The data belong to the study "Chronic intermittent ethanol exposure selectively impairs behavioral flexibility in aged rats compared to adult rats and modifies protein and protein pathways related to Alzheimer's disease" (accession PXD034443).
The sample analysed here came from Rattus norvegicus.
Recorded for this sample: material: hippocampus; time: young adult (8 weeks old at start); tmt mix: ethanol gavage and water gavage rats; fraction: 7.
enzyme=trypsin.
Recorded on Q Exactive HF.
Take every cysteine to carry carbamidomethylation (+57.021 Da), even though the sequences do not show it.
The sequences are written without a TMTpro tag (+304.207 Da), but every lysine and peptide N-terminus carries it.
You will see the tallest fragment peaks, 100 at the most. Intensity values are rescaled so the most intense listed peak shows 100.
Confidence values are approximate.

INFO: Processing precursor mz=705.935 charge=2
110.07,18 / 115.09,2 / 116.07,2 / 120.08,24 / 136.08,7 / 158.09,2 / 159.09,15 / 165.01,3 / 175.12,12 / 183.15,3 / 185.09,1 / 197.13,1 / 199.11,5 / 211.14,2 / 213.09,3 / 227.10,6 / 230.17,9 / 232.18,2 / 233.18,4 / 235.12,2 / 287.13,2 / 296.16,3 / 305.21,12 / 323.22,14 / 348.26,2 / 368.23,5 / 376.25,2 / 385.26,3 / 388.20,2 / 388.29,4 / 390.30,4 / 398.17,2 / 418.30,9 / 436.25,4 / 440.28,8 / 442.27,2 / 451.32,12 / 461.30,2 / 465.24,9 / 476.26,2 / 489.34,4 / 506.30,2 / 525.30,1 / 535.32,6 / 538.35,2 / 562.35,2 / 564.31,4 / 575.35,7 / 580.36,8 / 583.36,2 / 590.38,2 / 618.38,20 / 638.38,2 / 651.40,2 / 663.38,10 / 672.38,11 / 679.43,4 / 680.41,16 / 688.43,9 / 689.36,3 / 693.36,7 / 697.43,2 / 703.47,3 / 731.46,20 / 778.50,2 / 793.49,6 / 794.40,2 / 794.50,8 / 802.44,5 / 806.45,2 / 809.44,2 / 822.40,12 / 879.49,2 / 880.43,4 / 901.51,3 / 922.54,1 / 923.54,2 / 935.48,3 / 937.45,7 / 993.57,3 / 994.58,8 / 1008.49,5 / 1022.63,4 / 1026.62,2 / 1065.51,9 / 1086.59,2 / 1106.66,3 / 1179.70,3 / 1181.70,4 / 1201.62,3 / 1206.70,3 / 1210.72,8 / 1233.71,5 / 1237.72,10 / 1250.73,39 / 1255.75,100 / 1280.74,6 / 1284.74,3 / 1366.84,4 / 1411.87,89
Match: LAELPPTPLR
Probability: 0.99
Mods: only the fixed ones
Calculated mass: 1409.8567 Da
Matched intensity: 18%
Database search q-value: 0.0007
Order not fixed by the main ion series: P6-T7, P8-L9
Peaks accounted for: 158.09 (y1-17); 175.12 (y1); 305.21 (tag ion); 368.23 (y3-17); 385.26 (y3); 390.30 (a1); 418.30 (b1); 489.34 (b2); 583.36 (y5); 590.38 (a3); 618.38 (b3); 663.38 (y6-17); 680.41 (y6); 703.47 (a4); 731.46 (b4); 793.49 (y7); 922.54 (y8); 993.57 (y9); 1026.62 (b7)